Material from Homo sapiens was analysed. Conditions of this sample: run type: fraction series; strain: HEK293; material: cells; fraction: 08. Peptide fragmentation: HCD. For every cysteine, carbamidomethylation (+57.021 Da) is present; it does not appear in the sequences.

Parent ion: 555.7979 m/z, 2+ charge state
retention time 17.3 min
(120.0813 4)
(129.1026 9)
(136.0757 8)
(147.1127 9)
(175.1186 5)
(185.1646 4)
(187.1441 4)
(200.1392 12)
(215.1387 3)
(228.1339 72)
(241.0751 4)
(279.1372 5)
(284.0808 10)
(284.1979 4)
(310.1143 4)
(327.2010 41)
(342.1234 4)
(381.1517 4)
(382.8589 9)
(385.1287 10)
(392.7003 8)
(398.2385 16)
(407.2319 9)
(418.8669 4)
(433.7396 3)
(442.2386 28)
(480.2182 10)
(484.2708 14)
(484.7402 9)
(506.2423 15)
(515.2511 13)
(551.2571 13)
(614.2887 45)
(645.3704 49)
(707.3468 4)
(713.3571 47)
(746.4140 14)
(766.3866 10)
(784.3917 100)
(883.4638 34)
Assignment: [Carbamyl]-ALVAVGDHASK (confidence 99%)
PTMs: carbamylation on the N-terminus; Elemental formula: C47H79N15O16; Calculated monoisotopic mass: 1109.5829 Da; Mass error: -1.5 ppm; From protein: Aspartate--tRNA ligase, cytoplasmic (DARS1, P14868); Protein positions: 89-99; Protein's organism: Homo sapiens; Precursor neutral mass: 1109.581 Da; Order taken from the database: A1-L2, H8-S10
Fragment annotation: 147.1127 -> y1; 442.2386 -> y4; 279.1372 -> y5^2+; 614.2887 -> y6; 713.3571 -> y7; 784.3917 -> y8; 392.7003 -> y8^2+; 883.4638 -> y9; 228.1339 -> b2; 327.2010 -> b3; 398.2385 -> b4; 129.1026 -> y1-H2O; 766.3866 -> y8-H2O; 200.1392 -> a2; 284.1979 -> internal LVA; 310.1143 -> internal GDH; 381.1517 -> internal GDHA